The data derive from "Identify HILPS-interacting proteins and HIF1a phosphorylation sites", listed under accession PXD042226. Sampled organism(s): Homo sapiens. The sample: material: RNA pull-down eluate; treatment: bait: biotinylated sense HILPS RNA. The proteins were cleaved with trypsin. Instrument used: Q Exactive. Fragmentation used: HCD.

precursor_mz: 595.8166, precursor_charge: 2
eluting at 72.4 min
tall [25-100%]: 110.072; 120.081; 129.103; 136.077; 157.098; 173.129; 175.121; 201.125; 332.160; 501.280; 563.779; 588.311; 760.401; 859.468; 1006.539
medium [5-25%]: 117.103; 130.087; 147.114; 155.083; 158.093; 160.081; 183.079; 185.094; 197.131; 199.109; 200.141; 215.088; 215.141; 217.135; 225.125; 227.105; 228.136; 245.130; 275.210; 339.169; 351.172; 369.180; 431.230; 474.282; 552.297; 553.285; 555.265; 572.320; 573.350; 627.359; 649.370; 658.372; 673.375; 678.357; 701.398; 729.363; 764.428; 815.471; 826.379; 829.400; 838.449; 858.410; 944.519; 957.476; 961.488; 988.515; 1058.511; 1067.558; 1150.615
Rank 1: SPFVSPWDKK 99%
Calculated monoisotopic mass: 1189.6132 Da
Intensity explained: 29%
Protein match: Putative ATP-dependent RNA helicase DHX57 (DHX57, Q6P158)
Organism: Homo sapiens
Neutral mass: 1189.619 Da
Explained peaks:
120.081  immonium F
129.103  y1-H2O+
130.087  y1-NH3+
147.114  y1+
157.098  a2+
185.094  b2+
275.210  y2+
332.160  b3+
431.230  b4+
552.297  y9++
673.375  y5+
760.401  y6+
859.468  y7+
988.515  y8-H2O+
1006.539  y8+